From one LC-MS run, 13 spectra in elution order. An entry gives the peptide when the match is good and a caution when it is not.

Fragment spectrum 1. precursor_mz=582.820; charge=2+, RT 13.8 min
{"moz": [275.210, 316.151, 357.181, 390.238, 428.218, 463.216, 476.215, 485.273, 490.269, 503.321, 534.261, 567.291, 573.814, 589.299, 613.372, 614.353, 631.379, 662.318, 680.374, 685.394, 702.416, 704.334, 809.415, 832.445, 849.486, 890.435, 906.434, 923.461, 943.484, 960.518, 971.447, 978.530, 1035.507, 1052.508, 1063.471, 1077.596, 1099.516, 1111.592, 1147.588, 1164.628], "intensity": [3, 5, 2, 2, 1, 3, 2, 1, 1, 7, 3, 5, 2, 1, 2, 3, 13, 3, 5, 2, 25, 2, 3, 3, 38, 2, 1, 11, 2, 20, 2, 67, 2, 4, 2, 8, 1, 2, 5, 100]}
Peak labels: 275.210 y2+ +KK; 390.238 y3+ +D; 503.321 y4+ +L; 631.379 y5+ +Q; 702.416 y6+ +A; 849.486 y7+ +F; 978.530 y8+ +E; 1077.596 y9+ +V; 316.151 b3+ +SVE; 463.216 b4+ +F; 534.261 b5+ +A; 662.318 b6+ +Q; 890.435 b8+ +LD; 613.372 y5-H2O+; 614.353 y5-NH3+; 685.394 y6-NH3+; 960.518 y8-H2O+; 573.814 parent-H2O++; 1164.628 parent+; 357.181 internal QLD; 428.218 internal AQLD; 476.215 internal EFAQ; 485.273 internal QLDK
Ranked matches:
* SVEFAQLDKK - 0.99
Modifications: none
Molecular formula: C52H85N13O17
Theoretical neutral mass: 1163.6186 Da
Share of listed intensity explained: 86%
Measured neutral mass: 1163.625 Da
Specificity: one end was not made by the enzyme

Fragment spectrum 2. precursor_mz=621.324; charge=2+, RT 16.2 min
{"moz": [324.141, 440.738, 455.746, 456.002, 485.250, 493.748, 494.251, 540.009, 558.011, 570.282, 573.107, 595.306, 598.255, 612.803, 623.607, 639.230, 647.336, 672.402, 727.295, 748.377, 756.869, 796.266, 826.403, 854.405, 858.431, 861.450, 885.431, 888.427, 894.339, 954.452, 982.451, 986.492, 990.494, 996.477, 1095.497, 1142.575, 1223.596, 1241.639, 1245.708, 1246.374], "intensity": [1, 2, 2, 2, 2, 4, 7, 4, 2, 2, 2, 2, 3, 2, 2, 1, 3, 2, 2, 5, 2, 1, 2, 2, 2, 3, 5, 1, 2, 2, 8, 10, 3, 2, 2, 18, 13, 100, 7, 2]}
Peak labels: 647.336 y5+; 748.377 y6+ +T; 885.431 y7+ +H; 986.492 y8+ +T; 493.748 y8++; 1142.575 y10+ +GV; 982.451 b9+; 954.452 a9+; 612.803 parent-NH3++; 1241.639 parent+
Ranked matches:
* VGVTHTEEELK - 0.99
Modifications: none
Molecular formula: C53H88N14O20
Theoretical neutral mass: 1240.6299 Da
Share of listed intensity explained: 66%
Measured neutral mass: 1240.633 Da
Specificity: one end was not made by the enzyme

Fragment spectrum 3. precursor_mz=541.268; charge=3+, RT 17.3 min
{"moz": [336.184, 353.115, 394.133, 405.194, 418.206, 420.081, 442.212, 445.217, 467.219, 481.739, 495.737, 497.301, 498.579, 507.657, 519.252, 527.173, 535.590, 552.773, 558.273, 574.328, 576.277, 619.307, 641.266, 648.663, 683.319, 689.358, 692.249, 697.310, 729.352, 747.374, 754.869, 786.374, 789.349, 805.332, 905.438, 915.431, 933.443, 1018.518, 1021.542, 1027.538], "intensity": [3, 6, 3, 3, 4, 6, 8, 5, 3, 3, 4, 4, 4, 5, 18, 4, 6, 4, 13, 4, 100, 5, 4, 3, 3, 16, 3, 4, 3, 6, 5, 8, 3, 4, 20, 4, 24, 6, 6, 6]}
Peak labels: 418.206 y4+; 519.252 y5+ +T; 576.277 y6+ +G; 689.358 y7+ +L; 729.352 b7+; 786.374 b8+ +G; 933.443 b9+ +F; 467.219 b9++; 558.273 y6-H2O+; 915.431 b9-H2O+; 905.438 a9+; 535.590 parent-NH3+++
Ranked matches:
* LKN(+0.98)GEGEGFLGTGADR - 0.80
Measured neutral mass: 1620.782 Da

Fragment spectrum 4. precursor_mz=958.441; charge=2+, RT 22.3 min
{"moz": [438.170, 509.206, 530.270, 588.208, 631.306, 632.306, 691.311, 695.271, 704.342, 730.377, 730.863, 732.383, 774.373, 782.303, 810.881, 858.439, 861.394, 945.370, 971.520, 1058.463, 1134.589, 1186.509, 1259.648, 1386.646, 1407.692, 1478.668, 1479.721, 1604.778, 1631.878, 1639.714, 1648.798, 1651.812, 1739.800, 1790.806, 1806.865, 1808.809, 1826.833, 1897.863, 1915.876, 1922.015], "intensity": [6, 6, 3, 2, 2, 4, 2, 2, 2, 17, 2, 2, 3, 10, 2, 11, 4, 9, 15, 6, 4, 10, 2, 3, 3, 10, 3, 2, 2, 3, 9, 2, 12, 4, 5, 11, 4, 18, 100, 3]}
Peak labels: 438.170 y4+; 509.206 y5+ +A; 695.271 y7+ +DA; 782.303 y8+ +S; 945.370 y9+ +Y; 1058.463 y10+ +L; 1186.509 y11+ +Q; 1386.646 y13+ +TV; 631.306 b7+; 730.377 b8+ +V; 858.439 b9+ +Q; 971.520 b10+ +L; 1134.589 b11+ +Y; 1407.692 b14+ +SDA; 704.342 b14++; 1739.800 b17+ +AC(+57.02)T; 1826.833 b18+ +S; 730.863 b15-H2O++; 810.881 b16-H2O++; 861.394 b17-H2O++; 1808.809 b18-H2O+; 1915.876 parent+
Ranked matches:
* KADGSATVQLYSDAAC(+57.02)TSA - 0.99
Modifications: carbamidomethylation on C16
Molecular formula: C78H126N22O32S
Theoretical neutral mass: 1914.8629 Da
Share of listed intensity explained: 76%
Source protein: Uncharacterized protein (L915_08515, W2GXD3)
Measured neutral mass: 1914.867 Da
Specificity: one end was not made by the enzyme

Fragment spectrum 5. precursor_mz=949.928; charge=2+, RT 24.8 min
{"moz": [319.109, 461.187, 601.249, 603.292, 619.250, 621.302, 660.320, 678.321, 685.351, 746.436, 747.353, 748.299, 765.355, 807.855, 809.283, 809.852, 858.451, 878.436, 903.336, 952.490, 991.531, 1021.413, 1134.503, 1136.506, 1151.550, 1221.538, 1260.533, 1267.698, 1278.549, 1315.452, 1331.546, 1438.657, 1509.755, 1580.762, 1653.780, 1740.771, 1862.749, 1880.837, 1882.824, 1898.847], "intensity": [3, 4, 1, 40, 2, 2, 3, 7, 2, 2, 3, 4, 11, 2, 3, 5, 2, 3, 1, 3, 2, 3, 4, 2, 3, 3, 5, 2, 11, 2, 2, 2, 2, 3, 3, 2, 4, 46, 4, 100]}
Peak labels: 621.302 y5+; 678.321 y6+ +G; 765.355 y7+ +S; 878.436 y8+ +I; 991.531 y9+ +L; 1151.550 y10+ +C(+57.02); 1438.657 y13+ +GTE; 1580.762 y15+ +AA; 319.109 b3+ +SC(+57.02)A; 461.187 b5+ +AA; 619.250 b7+ +GT; 748.299 b8+ +E; 1021.413 b10+ +C(+57.02)L; 1134.503 b11+ +I; 1221.538 b12+ +S; 1278.549 b13+ +G; 603.292 y5-H2O+; 660.320 y6-H2O+; 747.353 y7-H2O+; 601.249 b7-H2O+; 1260.533 b13-H2O+; 1898.847 parent+
Ranked matches:
* SC(+57.02)AAAGTEC(+57.02)LISGW(+15.99)GNTK - 0.70
Measured neutral mass: 1897.841 Da

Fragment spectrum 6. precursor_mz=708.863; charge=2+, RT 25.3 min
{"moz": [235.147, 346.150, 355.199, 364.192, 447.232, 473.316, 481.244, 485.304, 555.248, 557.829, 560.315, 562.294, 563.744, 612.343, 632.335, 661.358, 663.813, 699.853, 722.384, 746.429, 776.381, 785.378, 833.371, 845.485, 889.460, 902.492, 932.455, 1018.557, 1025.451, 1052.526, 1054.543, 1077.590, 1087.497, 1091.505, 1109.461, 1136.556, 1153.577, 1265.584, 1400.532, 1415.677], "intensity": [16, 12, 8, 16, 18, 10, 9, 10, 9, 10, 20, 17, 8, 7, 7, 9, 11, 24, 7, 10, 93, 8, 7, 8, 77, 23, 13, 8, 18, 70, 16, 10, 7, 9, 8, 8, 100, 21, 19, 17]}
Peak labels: 562.294 y6+; 661.358 y7+ +V; 776.381 y8+ +D; 889.460 y9+ +I; 1052.526 y10+ +Y; 1153.577 y11+ +T; 364.192 b3+ +YVT; 1136.556 y11-NH3+; 235.147 a2+; 699.853 parent-NH3++
Ranked matches:
* YVTYIDVEAGTGK isolated at M+1 - 0.99
Modifications: none
Molecular formula: C64H98N14O22
Theoretical neutral mass: 1414.6980 Da
Share of listed intensity explained: 55%
Measured neutral mass: 1415.711 Da (M+1 peak)

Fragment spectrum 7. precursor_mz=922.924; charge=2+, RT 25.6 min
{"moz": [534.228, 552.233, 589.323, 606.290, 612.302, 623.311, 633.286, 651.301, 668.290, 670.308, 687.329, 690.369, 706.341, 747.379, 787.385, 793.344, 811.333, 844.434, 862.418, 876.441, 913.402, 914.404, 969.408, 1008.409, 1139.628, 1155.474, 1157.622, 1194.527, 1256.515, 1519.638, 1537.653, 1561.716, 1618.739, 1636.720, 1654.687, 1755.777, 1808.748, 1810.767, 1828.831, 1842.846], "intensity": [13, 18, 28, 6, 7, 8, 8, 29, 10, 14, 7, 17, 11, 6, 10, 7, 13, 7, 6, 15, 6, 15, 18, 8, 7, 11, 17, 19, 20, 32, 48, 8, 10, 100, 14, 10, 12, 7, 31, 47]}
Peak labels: 589.323 y6+; 690.369 y7+ +T; 876.441 y9+ +GE; 1194.527 y12+ +C(+57.02)GT; 552.233 b5+; 651.301 b6+ +V; 811.333 b7+ +C(+57.02); 969.408 b9+ +GT; 1155.474 b11+ +GE; 1256.515 b12+ +T; 1755.777 b17+; 534.228 b5-H2O+; 633.286 b6-H2O+; 1008.409 b10-H2O+; 1537.653 b15-H2O+; 1636.720 b16-H2O+; 623.311 a6+; 914.404 parent-NH3++
Ranked matches:
* TYTDAVC(+57.02)GTGETPTTVTA - 0.90
Modifications: carbamidomethylation on C7
Molecular formula: C76H121N19O32S
Theoretical neutral mass: 1843.8146 Da
Share of listed intensity explained: 59%
Source protein: Uncharacterized protein (AM587_10004340, A0A0W8CW84)
Measured neutral mass: 1843.833 Da
Specificity: one end was not made by the enzyme

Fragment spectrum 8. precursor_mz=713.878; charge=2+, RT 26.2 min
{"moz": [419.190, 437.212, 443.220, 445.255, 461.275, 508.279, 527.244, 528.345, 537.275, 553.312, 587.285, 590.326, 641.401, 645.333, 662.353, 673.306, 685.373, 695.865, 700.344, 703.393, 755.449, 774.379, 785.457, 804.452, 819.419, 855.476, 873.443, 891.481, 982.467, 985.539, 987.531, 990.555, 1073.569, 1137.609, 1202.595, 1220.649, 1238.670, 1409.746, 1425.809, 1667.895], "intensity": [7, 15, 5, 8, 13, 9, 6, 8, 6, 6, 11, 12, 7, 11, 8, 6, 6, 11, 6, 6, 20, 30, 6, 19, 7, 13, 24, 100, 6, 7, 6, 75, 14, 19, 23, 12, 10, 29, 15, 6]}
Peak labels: 461.275 y5+; 590.326 y6+ +E; 703.393 y7+ +I; 804.452 y8+ +T; 891.481 y9+ +S; 990.555 y10+ +V; 1137.609 y11+ +F; 1238.670 y12+ +T; 437.212 b4+; 1220.649 y12-H2O+; 419.190 b4-H2O+; 819.419 b8-H2O+
Ranked matches:
* STTFVSTIEVGSAK - 0.99
Modifications: none
Molecular formula: C62H103N15O23
Theoretical neutral mass: 1425.7351 Da
Share of listed intensity explained: 49%
Measured neutral mass: 1425.741 Da
Specificity: one end was not made by the enzyme

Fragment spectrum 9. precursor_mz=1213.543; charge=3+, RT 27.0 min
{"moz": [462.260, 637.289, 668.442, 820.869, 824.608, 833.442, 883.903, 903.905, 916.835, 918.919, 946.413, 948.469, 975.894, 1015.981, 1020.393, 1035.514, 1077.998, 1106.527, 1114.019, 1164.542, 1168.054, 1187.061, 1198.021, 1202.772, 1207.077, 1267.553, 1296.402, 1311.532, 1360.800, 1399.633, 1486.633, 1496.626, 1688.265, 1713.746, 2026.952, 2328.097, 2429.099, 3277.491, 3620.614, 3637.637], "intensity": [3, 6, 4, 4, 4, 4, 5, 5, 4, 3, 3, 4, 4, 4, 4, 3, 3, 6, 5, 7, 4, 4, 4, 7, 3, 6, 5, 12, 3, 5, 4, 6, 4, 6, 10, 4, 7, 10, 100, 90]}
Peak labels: 462.260 y4+; 833.442 y8+; 948.469 y9+ +D; 1035.514 y10+ +S; 1106.527 y11+ +A; 1114.019 y22++; 2328.097 y23+ +T; 1164.542 y23++; 637.289 b6+; 1713.746 b17+; 918.919 y18-H2O++
Ranked matches:
* TYTDGVC(+71.04)GSGEAVTTVTASQTANSC(+57.02)ASDSNGIVDTK - 0.35
Measured neutral mass: 3637.607 Da

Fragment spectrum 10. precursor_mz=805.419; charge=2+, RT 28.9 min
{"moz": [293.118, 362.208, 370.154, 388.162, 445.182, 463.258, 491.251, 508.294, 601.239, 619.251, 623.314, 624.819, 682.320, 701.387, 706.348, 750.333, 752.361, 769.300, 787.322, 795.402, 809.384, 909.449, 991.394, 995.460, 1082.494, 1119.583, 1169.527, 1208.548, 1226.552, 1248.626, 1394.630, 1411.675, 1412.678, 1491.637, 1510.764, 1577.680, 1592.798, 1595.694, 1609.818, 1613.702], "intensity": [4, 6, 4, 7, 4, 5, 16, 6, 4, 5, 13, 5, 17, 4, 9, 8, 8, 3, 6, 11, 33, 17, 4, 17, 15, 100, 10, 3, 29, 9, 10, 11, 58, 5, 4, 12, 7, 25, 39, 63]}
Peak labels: 682.320 y5+; 795.402 y6+ +L; 909.449 y7+ +N; 1119.583 y9+ +PI; 1248.626 y10+ +E; 624.819 y10++; 1411.675 y11+ +Y; 706.348 y11++; 1510.764 y12+ +V; 362.208 b3+ +VVY; 491.251 b4+ +E; 701.387 b6+ +PI; 463.258 a4+; 1609.818 parent+
Ranked matches:
* VVYEPINLSQ(+0.98)QYR - 0.50
* VVYEPINLSQQ(+0.98)YR - 0.50
Source protein: NADH dehydrogenase subunit 9 (nad9, A0A222AK38)
Measured neutral mass: 1608.823 Da

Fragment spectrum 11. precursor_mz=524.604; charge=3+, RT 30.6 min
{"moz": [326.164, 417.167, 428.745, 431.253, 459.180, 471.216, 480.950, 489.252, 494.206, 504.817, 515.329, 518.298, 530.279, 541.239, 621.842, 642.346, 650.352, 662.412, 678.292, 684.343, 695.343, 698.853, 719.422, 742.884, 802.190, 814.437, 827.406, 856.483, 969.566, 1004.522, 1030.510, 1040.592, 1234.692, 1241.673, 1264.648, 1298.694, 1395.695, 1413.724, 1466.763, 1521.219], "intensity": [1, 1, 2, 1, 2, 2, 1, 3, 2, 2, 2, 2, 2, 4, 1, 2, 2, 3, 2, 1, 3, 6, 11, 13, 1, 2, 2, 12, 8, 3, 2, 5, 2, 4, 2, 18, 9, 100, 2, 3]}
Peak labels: 515.329 y4+; 719.422 y6+ +GF; 856.483 y7+ +H; 428.745 y7++; 969.566 y8+ +L; 1040.592 y9+ +A; 1241.673 y11+ +SN; 1298.694 y12+ +G; 1413.724 y13+ +N(+0.98); 742.884 y14++ +A; 1395.695 y13-H2O+; 698.853 y13-NH3++; 1466.763 y14-H2O+
Ranked matches:
* SAN(+0.98)GSNALHGFLNLR - 0.70
* SANGSN(+0.98)ALHGFLNLR - 0.25
Measured neutral mass: 1570.790 Da

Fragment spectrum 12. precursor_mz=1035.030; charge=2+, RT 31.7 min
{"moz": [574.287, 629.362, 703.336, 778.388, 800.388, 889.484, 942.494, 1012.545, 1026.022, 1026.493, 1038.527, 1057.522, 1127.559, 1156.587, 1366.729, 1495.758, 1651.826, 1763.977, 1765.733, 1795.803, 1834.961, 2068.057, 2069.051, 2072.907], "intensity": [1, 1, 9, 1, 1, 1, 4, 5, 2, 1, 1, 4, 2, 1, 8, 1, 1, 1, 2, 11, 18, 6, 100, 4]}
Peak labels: 629.362 y6+; 942.494 y9+ +PTN(+0.98); 1057.522 y10+ +D; 1156.587 y11+ +V; 1366.729 y13+ +PL; 1495.758 y14+ +E; 1834.961 y17+ +PIE; 574.287 b5+; 703.336 b6+ +E; 800.388 b7+ +P; 1012.545 b9+ +LV; 1127.559 b10+ +D; 1026.022 parent-H2O++; 1026.493 parent-NH3++; 2069.051 parent+
Ranked matches:
* FSPIEEPLVDPTN(+0.98)GQPVTK - 0.85
Modifications: deamidation on N13
Molecular formula: C93H145N21O32
Theoretical neutral mass: 2068.0365 Da
Share of listed intensity explained: 85%
Measured neutral mass: 2068.045 Da

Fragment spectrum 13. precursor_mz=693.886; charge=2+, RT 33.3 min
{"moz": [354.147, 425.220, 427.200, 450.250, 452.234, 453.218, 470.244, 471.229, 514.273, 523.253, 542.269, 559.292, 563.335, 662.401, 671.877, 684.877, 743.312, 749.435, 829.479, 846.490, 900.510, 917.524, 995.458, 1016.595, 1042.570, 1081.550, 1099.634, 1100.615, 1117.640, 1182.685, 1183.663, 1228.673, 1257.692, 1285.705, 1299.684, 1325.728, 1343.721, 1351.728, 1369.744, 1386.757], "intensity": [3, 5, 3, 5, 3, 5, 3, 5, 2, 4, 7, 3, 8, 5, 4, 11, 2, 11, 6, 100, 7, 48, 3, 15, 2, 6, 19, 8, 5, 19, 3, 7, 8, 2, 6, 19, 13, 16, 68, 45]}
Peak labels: 450.250 y3+ +FQR; 563.335 y4+ +L; 662.401 y5+ +V; 749.435 y6+ +S; 846.490 y7+ +P; 917.524 y8+ +A; 1016.595 y9+ +V; 1117.640 y10+ +T; 470.244 b4+; 900.510 y8-NH3+; 1099.634 y10-H2O+; 1100.615 y10-NH3+; 1182.685 y11-H2O+; 1183.663 y11-NH3+; 452.234 b4-H2O+; 684.877 parent-H2O++; 1386.757 parent+
Ranked matches:
* WT(-18.01)TVAPSVLFQR - 0.55
* WTT(-18.01)VAPSVLFQR - 0.30
Measured neutral mass: 1385.757 Da

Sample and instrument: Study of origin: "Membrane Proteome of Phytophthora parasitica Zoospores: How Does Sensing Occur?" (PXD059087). Taxon: Phytophthora nicotianae. The study asks which membrane proteins of Phytophthora parasitica zoospores could mediate environmental sensing, and whether they are polarized between flagella and cell body. Flagella and cell bodies were separated by vortexing, enriched for membrane proteins, gel-fractionated into bands and analysed by label-free LC-MS/MS in four biological replicates per fraction. Sample conditions: material: zoospore flagella membrane fraction; time: zoospore stage; medium: V8 liquid medium, then 2% water agar for 7 days, zoospores released in water; extract: membrane-enriched (Mem-PER), SDS-PAGE gel band in-gel tryptic digest. Proteins were proteolysed with trypsin. Acquired on timsTOF Pro.